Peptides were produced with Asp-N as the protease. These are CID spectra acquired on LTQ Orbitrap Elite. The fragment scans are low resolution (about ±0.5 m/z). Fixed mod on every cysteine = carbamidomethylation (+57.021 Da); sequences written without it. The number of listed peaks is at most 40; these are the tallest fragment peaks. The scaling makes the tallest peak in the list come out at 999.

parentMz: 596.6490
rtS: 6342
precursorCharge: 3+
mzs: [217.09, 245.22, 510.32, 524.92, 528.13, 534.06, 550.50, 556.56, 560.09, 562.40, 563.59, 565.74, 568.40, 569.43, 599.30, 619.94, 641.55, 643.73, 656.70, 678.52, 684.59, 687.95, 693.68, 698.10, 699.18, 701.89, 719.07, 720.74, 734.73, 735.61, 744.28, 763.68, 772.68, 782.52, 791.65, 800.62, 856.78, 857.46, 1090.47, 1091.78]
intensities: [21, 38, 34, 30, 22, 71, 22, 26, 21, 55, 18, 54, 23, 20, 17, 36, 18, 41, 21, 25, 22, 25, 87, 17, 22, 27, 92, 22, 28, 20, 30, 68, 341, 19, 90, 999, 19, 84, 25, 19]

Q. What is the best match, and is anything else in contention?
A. DEGTFLRTGLKFAYIG, 0.99

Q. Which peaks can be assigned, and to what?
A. {"b14 2+": 800.62, "y14 2+": 772.68, "b13 2+": 719.07, "b14-H2O 2+ or a7": 791.65, "y12 2+": 693.68, "y14-H2O 2+": 763.68, "b2": 245.22, "y11 2+": 619.94, "y13 2+": 744.28, "b10": 1090.47, "y12-H2O 2+": 684.59, "b5": 550.50, "a2": 217.09}

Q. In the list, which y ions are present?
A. y11, y12, y13 and y14.